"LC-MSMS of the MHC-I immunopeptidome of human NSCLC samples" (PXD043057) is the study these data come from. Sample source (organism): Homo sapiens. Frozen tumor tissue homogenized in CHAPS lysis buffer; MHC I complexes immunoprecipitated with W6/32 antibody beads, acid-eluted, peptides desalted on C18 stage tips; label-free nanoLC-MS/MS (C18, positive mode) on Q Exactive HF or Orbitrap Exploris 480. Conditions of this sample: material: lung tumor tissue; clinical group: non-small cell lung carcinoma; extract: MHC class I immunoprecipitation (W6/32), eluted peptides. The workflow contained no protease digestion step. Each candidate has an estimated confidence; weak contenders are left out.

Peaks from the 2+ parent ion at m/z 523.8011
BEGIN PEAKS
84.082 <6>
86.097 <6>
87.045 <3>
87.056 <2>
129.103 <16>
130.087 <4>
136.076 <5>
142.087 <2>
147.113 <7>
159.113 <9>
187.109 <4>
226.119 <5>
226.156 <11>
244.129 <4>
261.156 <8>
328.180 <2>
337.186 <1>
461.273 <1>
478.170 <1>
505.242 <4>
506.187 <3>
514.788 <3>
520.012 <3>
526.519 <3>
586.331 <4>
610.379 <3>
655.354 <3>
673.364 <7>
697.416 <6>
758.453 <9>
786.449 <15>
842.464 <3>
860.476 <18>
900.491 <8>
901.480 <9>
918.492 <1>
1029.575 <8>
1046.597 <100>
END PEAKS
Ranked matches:
* RTQTVSINK (confidence 0.99)
Theoretical neutral mass: 1045.5880 Da
Error: -0.3 ppm
Intensity explained: 66%
Measured neutral mass: 1045.588 Da
Fragment matches: prec 1046.597, y_1-H2O 129.103, b_7 786.449, a_7 758.453, y_2 261.156, b_8 900.491, b_6 673.364, y_1 147.113, imm K-NH3 84.082, imm L/I 86.097, b_5 586.331, y_1-NH3 130.087, y_2-NH3 244.129, b_6-H2O 655.354, b_6-H2O++ 328.180, imm N 87.056, y_4 461.273, b_6++ 337.186